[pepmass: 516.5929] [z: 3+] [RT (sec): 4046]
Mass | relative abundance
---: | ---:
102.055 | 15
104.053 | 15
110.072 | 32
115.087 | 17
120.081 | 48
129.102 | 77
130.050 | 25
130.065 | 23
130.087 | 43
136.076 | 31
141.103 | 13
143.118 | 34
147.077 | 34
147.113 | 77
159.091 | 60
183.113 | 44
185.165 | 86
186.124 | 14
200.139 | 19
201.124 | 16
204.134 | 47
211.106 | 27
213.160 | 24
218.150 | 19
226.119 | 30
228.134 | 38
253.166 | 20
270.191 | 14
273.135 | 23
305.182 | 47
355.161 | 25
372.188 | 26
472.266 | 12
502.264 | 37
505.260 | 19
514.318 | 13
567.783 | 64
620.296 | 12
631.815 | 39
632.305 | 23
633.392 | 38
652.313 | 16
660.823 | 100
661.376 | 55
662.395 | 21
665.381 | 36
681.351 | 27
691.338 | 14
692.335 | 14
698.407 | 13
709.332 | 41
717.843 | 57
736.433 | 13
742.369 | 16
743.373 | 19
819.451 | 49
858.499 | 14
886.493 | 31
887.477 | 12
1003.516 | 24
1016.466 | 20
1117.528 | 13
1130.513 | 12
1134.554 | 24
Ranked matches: {"LNWMNLRDAETGK": "99%"}
PTMs: none | Monoisotopic mass: 1546.7562 Da | Precursor error: +0.4 ppm | Intensity explained: 45% | Backbone bonds with an ion: 8 of 12 | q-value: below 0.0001 | Precursor neutral mass: 1546.757 Da
Fragment annotation:
102.055  imm. E
104.053  imm. M
129.102  y1-H2O
130.087  y1-NH3
147.113  y1
159.091  imm. W
186.124  y2-H2O
200.139  a2
204.134  y2
211.106  b2-NH3
228.134  b2
270.191  int(LR)
305.182  y3
502.264  y9++
505.260  y5
567.783  y10++
652.313  y11-NH3++
660.823  y11++
709.332  y12-NH3++
717.843  y12++
1003.516  y9
1117.528  y10-NH3
1134.554  y10

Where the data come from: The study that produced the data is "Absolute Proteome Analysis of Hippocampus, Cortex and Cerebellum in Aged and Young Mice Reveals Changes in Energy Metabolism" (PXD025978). Sample from Mus musculus. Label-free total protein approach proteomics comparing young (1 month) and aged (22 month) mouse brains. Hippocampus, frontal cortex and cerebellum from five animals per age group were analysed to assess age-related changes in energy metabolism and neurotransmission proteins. Sample details: strain: C57BL/10J; extract: SDS lysate, MED FASP LysC and trypsin digest. The protease used was trypsin. The instrument in this experiment was Q Exactive HF; ions were fragmented by HCD.